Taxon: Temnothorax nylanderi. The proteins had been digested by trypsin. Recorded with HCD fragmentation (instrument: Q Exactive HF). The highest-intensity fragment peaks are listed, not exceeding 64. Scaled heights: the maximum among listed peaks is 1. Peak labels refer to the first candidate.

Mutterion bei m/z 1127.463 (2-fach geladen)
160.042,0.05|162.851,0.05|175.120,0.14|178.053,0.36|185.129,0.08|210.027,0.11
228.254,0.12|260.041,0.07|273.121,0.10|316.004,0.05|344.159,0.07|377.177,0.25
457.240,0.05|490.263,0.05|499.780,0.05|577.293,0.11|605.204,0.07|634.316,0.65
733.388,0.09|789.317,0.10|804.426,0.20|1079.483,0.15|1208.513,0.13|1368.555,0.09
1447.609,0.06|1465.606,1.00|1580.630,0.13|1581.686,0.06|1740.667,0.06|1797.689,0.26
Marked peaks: 175.12 y1, 185.13 b2, 273.12 y2-NH3, 344.16 ASGQ internal, 377.18 y3, 457.24 b5, 490.26 y4, 577.29 y5, 634.32 y6, 733.39 y7, 789.32 b8, 804.43 y8, 1079.48 y10, 1208.51 y11, 1368.56 y12, 1447.61 y13-H2O, 1465.61 y13, 1580.63 y14, 1740.67 y15, 1797.69 y16
ID: IASGQGC[+57.0215]DPC[+57.0215]EC[+57.0215]DAVGSISDR
Match probability: 99%
Lower-ranked matches: -
Modifications: carbamidomethylation on C7, carbamidomethylation on C10 and carbamidomethylation on C12
Chemical formula: C86H140N28O37S3
Calculated mass: 2252.9096 Da
Matched intensity: 79%
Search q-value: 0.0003
Observed mass: 2252.911 Da